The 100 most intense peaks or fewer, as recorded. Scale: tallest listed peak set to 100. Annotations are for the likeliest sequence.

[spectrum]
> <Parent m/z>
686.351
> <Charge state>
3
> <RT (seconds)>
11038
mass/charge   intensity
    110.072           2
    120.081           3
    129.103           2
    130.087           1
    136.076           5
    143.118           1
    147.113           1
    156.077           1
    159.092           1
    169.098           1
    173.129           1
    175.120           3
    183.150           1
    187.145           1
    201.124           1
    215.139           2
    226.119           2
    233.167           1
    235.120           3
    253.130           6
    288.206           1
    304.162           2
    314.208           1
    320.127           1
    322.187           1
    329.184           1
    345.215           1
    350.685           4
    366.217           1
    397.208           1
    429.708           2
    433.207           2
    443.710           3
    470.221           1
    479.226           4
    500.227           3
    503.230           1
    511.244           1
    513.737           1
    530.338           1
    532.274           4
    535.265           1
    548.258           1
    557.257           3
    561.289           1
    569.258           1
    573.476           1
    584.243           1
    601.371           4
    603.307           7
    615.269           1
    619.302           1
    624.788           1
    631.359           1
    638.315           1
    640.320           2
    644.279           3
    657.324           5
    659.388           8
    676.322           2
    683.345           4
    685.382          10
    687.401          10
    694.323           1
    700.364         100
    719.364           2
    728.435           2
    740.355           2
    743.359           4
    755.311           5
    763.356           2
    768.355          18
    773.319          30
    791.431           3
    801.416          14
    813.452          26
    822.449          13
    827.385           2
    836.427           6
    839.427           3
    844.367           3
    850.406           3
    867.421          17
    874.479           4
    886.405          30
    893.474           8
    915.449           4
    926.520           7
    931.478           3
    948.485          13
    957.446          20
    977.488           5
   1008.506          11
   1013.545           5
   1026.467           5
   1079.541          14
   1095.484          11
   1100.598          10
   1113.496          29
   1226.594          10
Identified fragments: y(6) (700.364) | b(8) (773.319) | b(9) (886.405) | b(12)-H2O (1113.496) | y(7) (813.452) | b(10) (957.446) | y(18)-NH3 2+ (948.485) | b(13)-H2O (1226.594) | y(10) (1100.598) | y(5) (603.307) | y(8) (926.520) | b(11)-H2O (1026.467) | b(8)-H2O (755.311) | y(6)-NH3 (683.345) | b(10) 2+ (479.226) | y(6) 2+ (350.685) | y(4) (532.274) | b(7) (644.279) | b(5) (500.227) | Imm-F (120.081) | b(9) 2+ (443.710) | y(1) (175.120) | b(6) (557.257) | y(2) (304.162) | Imm-H (110.072) | y(3) (433.207) | int SL (201.124) | b(11)-H2O 2+ (513.737) | int PA (169.098) | int PAVE (397.208) | int SL-CO (173.129) | b(10)-H2O 2+ (470.221) | int SLL (314.208)
Match: SGAHFGSEIASSLLPAVEER (secure)
Modified residues: none
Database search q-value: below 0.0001
Organism: Toxoplasma gondii

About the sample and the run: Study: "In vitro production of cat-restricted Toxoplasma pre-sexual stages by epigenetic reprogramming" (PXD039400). The study covers Homo sapiens and Toxoplasma gondii RH. Conditions of this sample: strain: RH AP2XII-1 mAID / AP2XI-2 mAID; material: infected human foreskin fibroblast cells; genotype: AP2XII-1 and AP2XI-2 conditional double knockdown (auxin-inducible degron); treatment: indole-3-acetic acid (AP2 depletion); time: 48 h; medium: DMEM with 10% fetal bovine serum. The sample was digested using trypsin. Tandem mass spectra were obtained on Q Exactive HF.